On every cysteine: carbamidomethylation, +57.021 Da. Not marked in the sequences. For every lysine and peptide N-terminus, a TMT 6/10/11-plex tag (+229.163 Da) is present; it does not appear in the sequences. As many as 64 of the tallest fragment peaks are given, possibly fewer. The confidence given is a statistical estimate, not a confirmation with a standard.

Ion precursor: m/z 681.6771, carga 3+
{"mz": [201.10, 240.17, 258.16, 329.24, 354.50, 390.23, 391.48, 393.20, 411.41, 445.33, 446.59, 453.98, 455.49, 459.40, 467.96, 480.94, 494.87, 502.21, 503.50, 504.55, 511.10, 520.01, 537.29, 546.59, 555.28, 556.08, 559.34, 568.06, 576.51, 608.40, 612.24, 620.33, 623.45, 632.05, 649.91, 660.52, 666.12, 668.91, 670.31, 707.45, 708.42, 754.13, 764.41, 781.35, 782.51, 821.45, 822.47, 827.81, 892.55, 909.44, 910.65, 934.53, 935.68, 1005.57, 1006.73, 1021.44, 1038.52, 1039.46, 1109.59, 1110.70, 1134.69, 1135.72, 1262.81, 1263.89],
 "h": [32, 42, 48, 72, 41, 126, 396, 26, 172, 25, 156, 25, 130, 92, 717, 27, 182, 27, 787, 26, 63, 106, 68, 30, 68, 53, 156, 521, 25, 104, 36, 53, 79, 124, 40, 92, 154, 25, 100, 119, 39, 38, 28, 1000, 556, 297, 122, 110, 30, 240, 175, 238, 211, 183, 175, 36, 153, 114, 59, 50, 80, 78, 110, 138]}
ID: YTNVNLAEQPFM(+15.99)SQR (99%)
Modified residues: oxidation on M12; Chemical formula: C86[13C]4H140N23[15N]O28S; Precursor error: +0.0 ppm; Explained intensity: 74%; Bonds covered: 10 of 14; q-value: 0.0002; Precursor neutral mass: 2042.009 Da; Order not fixed by the main ion series: T2-N3, P10-F11, S13-R15
Peak labels:
390.23 y3
391.48 y6++
393.20 b1
411.41 b5++
455.49 y7++
467.96 b6++
503.50 b7++
520.01 y8++
537.29 y4
555.28 y9++
568.06 b8++
608.40 b3
632.05 b9++
668.91 y11++
707.45 b4
708.42 b4 13C
754.13 b11++
764.41 y6-NH3
781.35 y6
782.51 y6 13C
821.45 b5
822.47 b5 13C
827.81 b12++
909.44 y7
934.53 b6
1005.57 b7
1021.44 y8-NH3
1038.52 y8
1039.46 y8 13C
1109.59 y9
1110.70 y9 13C
1134.69 b8
1262.81 b9

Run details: The sample was prepared from Paratrimastix pyriformis. Sample details: material: cells; tmt channels: differential centrifugation subcellular fractions (LOPIT). The sample was digested using trypsin. Data were collected with CID fragmentation on Orbitrap Fusion. Expect fragment mass errors of up to 0.5 m/z.